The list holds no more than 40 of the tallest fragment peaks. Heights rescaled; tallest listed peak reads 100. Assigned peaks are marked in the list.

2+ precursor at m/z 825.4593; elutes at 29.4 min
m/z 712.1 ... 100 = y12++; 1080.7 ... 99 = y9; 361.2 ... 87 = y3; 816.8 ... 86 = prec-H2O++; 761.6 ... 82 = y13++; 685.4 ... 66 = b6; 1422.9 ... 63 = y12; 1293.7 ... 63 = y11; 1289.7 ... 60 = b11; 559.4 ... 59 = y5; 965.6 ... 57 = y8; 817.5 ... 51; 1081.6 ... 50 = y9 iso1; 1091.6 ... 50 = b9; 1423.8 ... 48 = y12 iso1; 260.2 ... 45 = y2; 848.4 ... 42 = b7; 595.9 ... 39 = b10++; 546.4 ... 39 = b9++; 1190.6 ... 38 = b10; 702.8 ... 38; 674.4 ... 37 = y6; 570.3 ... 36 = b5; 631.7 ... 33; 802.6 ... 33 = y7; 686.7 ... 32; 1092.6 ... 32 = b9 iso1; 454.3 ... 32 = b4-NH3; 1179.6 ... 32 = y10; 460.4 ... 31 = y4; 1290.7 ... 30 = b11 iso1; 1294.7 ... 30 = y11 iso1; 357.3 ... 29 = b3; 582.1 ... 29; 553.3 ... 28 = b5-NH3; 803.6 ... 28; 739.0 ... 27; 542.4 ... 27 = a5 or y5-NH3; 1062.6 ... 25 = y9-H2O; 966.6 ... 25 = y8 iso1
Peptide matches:
#1 KVENVDYKDVVTLK, probability 0.99
Modified residues: none
Molecular formula: C74H124N18O24
Calculated monoisotopic mass: 1648.9036 Da
Share of listed intensity explained: 87%
Bond coverage: 12 of 13
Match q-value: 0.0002
Observed mass: 1648.904 Da

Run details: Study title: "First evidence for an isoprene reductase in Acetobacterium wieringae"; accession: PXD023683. Sample conditions: organism: enrichment culture (Acetobacterium wieringae and Comamonas sp.); material: cells; medium: H2/bicarbonate minimal medium; treatment: no isoprene; time: 10 days. The digestion used trypsin. Which instrument and fragmentation? Orbitrap Fusion Lumos and HCD. Fragment tolerance: 0.5 m/z.